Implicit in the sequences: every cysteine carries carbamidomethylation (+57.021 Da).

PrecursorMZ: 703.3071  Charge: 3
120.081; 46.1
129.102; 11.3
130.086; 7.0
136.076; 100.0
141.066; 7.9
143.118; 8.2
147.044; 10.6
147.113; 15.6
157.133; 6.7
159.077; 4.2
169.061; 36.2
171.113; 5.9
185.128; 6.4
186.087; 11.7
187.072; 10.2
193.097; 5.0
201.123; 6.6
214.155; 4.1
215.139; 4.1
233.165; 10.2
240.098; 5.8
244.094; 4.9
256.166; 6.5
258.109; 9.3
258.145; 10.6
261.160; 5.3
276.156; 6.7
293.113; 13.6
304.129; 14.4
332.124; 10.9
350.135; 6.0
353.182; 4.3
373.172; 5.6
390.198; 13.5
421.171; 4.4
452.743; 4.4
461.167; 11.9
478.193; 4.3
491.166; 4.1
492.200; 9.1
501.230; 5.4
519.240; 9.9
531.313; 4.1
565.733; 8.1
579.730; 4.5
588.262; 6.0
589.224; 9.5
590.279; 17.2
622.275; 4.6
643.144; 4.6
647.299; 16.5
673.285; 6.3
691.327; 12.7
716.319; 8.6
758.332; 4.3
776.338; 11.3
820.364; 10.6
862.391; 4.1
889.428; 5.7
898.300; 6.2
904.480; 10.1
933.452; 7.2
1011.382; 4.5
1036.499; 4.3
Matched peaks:
ion	m/z
Imm-F	120.081
y1-H2O	129.102
y1-NH3	130.086
Imm-Y	136.076
y1	147.113
IA-CO internal	157.133
a2	159.077
b2-H2O	169.061
IA internal	185.128
b2	187.072
IF-CO internal	233.165
EN internal	244.094
IAA internal	256.166
y2-H2O	258.145
IF internal	261.160
y2	276.156
b3-H2O	332.124
b3	350.135
y3-NH3	373.172
y3	390.198
y4-H2O	501.230
y4	519.240
y5	590.279
y6	691.327
y7	820.364
y8	933.452
Top hit: EGYEQIAAIFLETAENEK, carrying an iron(III) ion in place of three protons (+52.911 Da) at an undetermined site - 0.90
Protein match: Rubrerythrin family protein (GQ588_04790, A0A857DHP0) | Measured neutral mass: 2106.899 Da

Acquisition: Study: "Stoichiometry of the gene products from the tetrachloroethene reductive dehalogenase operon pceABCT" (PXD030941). The biological source of the sample is Dehalobacter restrictus. Protein cleavage by trypsin. The mass spectrometer used was Orbitrap Exploris 480, with HCD as the fragmentation method.